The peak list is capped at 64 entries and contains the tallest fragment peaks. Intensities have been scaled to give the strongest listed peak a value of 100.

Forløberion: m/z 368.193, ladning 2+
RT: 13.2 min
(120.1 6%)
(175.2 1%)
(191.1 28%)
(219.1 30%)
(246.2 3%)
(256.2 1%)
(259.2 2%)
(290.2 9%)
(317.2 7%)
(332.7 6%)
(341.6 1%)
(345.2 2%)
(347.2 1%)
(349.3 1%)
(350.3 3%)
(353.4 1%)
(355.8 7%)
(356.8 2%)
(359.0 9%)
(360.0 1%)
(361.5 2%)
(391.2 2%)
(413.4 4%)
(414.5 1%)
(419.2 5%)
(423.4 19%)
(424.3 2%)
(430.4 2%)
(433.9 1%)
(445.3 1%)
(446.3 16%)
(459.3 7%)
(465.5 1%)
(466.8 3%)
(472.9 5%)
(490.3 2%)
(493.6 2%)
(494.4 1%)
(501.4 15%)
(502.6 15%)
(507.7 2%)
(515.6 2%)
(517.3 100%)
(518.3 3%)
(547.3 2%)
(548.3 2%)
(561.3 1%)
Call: AFAEAAR, firm, 99%
Monoisotopic mass: 734.3711 Da
Intensity explained: 67%
Bonds covered: 5 of 6
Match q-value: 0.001
Residues whose order the peaks leave open: A6-R7
Marked peaks: y_5+ (517.3), b_2+ (219.1), a_2+ (191.1), y_4+ (446.3), precursor-H2O++ (359.0), b_3+ (290.2), y_3+ (317.2), imm F (120.1), y_6++ (332.7), b_4+ (419.2), y_2+ (246.2), y_5+ 13C (518.3), b_5+ (490.3), y_5++ (259.2), a_4+ (391.2)

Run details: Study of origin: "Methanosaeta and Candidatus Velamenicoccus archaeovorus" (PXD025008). Protein cleavage by trypsin. For these measurements the instrument was LTQ Orbitrap Velos and fragmentation was done by CID. Fragments were measured at unit resolution, so match them within 0.5 m/z.